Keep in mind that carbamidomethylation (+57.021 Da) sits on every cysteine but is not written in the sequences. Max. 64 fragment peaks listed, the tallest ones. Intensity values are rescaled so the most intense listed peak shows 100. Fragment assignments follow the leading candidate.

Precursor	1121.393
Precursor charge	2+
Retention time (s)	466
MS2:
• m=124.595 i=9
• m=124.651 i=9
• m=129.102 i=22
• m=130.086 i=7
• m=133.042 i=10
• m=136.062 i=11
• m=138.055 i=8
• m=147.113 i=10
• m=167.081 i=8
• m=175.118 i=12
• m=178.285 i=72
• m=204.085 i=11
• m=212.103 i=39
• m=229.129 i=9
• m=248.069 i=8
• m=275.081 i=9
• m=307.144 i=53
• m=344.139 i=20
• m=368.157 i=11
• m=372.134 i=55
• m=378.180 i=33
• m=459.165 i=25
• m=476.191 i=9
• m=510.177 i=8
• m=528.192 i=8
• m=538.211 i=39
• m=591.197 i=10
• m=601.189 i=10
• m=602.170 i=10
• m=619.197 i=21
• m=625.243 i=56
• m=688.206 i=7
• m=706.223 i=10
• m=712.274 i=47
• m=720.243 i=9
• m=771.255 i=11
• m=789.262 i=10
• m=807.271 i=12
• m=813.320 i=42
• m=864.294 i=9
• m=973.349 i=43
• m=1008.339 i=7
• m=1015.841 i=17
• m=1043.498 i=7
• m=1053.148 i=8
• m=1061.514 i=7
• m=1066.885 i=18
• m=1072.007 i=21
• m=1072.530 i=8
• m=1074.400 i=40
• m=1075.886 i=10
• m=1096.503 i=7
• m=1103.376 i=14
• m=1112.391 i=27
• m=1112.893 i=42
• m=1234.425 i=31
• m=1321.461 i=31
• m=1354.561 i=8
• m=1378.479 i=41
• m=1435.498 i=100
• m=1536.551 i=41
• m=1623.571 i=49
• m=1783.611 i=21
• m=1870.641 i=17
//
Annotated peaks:
m/z 147.113: y1 +K
m/z 307.144: y2 +C
m/z 378.180: y3 +A
m/z 538.211: y4 +C
m/z 625.243: y5 +S
m/z 712.274: y6 +S
m/z 813.320: y7 +T
m/z 973.349: y8 +C
m/z 1074.400: y9 +T
m/z 1234.425: y10 +C
m/z 1321.461: y11 +S
m/z 1378.479: y12 +G
m/z 1435.498: y13 +G
m/z 1536.551: y14 +T
m/z 1623.571: y15 +S
m/z 1783.611: y16 +C
m/z 1870.641: y17 +S
m/z 1015.841: y18++ +C
m/z 212.103: b2 +PN
m/z 372.134: b3 +C
m/z 459.165: b4 +S
m/z 619.197: b5 +C
m/z 706.223: b6 +S
m/z 807.271: b7 +T
m/z 864.294: b8 +G
m/z 1008.339: b10 +GS
m/z 129.102: y1-H2O
m/z 130.086: y1-NH3
m/z 601.189: b5-H2O
m/z 602.170: b5-NH3
m/z 789.262: b7-H2O
m/z 344.139: a3
m/z 591.197: a5
m/z 1112.391: p-H2O++
m/z 248.069: internal CS
m/z 275.081: internal NC
m/z 133.042: imm(C(cam))
m/z 1112.893: p-H2O++ isotope
Likeliest peptide: PNCSCSTGGSCTCTSSCACK - 99%
Molecular formula: C79H132N28O36S6 | Intensity explained: 77% | Bonds covered: 18 of 19 | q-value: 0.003 | Protein's organism: Mus musculus | Precursor neutral mass: 2240.771 Da

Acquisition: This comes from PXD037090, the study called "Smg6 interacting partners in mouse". The sample was sourced from Mus musculus. The digestion used trypsin. Mass spectrometer LTQ Orbitrap Elite, fragmentation HCD.